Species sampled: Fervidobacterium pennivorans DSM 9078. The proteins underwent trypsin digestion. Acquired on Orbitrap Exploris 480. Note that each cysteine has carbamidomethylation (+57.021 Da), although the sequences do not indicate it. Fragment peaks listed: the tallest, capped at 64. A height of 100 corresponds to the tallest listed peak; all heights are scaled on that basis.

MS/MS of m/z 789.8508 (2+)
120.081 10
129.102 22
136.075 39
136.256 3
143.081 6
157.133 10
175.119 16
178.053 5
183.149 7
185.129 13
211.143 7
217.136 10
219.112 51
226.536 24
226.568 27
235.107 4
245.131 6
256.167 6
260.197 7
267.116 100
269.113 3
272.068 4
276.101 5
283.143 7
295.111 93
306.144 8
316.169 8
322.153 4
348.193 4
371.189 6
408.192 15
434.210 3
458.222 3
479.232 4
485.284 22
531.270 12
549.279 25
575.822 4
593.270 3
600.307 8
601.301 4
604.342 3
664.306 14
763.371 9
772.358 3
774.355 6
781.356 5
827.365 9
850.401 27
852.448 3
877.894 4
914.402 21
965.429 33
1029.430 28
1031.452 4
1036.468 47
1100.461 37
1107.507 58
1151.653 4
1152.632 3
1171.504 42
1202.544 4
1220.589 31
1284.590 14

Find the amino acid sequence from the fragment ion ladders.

Converting the precursor at m/z 789.8508 (2+) to neutral mass gives 1577.687 Da.

Series: y; read from: C-terminus; start: water plus a proton (19.018):
y1 175.119: +156.101 = R
y2 322.153: +147.034 = M(+15.99)
y? 549.279: +227.126 = a gap that could be A + R, or L/I + N, or Q + V
y? 664.306: +115.027 = D
y? 827.365: +163.059 = Y
y? 914.402: +87.037 = S
y? 1029.430: +115.028 = D
y? 1100.461: +71.031 = A
y? 1171.504: +71.043 = A
y? 1284.590: +113.086 = L/I
From: last y ion; to: whole peptide (MH+); difference: 294.10 = a gap that could be F + M(+15.99), or M + Y

Beginning at a proton (1.007), read the b ions from the N-terminus:
b2 295.111: +294.104 = a gap that could be F + M(+15.99), or M + Y
b3 408.192: +113.081 = L/I
b4 479.232: +71.040 = A

These steps get as far as [gap 294.104]LAADSYD[gap 227.126]M(ox)R, leaving the gaps open. Mass does not tell L from I, so L stands for either.

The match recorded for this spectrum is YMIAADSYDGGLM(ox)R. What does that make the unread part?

294.104 = YM (calculated 294.104)
227.126 = GGL (calculated 227.127)
Peptide mass: 1577.685 Da (calculated).

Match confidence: 99%
What each peak is: 136.075: imm. Y, 143.081: int(AA), 157.133: int(IA-CO), 175.119: y_1, 185.129: int(IA), 217.136: int(MI-CO), 245.131: int(MI), 256.167: int(IAA), 267.116: a_2, 295.111: b_2, 316.169: int(MIA), 322.153: y_2, 371.189: int(IAAD), 408.192: b_3, 479.232: b_4, 485.284: y_5-CH4SO, 549.279: y_5, 600.307: y_6-CH4SO, 664.306: y_6, 763.371: y_7-CH4SO, 827.365: y_7, 850.401: y_8-CH4SO, 914.402: y_8, 965.429: y_9-CH4SO, 1029.430: y_9, 1036.468: y_10-CH4SO, 1100.461: y_10, 1107.507: y_11-CH4SO, 1171.504: y_11, 1220.589: y_12-CH4SO, 1284.590: y_12